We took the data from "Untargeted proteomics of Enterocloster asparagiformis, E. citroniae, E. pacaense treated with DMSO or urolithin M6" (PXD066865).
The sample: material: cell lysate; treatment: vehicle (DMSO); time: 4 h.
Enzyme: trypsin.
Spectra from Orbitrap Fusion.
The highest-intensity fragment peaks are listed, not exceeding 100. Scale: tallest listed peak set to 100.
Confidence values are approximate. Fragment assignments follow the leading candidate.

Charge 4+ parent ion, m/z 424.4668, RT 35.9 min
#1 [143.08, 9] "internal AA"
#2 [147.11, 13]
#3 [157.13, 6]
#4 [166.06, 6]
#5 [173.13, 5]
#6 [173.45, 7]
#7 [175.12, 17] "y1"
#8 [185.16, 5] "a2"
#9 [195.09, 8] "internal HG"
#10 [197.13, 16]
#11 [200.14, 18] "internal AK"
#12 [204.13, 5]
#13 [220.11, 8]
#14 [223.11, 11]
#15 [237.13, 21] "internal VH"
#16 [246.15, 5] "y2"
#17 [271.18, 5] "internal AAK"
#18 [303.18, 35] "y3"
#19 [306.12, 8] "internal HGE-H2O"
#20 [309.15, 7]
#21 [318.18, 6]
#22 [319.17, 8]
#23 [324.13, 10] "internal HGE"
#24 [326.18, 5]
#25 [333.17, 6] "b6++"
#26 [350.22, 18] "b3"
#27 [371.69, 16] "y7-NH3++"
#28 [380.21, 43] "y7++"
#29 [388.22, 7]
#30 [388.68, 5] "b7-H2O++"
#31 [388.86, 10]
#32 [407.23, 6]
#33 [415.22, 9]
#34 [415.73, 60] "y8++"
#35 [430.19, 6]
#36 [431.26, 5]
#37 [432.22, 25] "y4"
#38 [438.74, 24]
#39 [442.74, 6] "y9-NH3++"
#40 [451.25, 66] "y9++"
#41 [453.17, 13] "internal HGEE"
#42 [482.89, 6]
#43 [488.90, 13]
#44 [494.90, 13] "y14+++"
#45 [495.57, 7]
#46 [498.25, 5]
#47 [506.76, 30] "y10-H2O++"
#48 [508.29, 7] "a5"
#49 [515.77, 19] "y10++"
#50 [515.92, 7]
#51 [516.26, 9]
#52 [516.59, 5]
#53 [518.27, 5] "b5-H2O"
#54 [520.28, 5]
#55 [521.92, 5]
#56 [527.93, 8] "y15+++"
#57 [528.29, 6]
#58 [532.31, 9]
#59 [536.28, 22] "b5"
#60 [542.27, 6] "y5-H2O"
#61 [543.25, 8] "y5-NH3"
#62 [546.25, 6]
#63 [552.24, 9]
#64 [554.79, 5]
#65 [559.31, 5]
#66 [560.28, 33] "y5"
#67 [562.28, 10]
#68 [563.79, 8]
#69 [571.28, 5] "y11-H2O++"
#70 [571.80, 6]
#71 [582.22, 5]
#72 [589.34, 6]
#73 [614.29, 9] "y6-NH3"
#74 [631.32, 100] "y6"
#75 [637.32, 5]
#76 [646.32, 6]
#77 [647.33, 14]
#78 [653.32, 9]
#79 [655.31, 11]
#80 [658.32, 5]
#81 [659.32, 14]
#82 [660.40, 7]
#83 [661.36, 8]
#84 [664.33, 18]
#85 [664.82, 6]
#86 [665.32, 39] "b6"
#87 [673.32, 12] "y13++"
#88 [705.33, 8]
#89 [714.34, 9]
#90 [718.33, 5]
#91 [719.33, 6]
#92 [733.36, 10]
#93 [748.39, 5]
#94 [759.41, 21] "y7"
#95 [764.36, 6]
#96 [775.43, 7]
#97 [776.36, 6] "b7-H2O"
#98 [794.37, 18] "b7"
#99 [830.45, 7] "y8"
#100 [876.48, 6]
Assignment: LVHGEEEAAKAQEGAR (99%)
Molecular formula: C70H115N23O26
Calculated monoisotopic mass: 1693.8384 Da
Error: -0.2 ppm
Bond coverage: 14 of 15
Precursor neutral mass: 1693.838 Da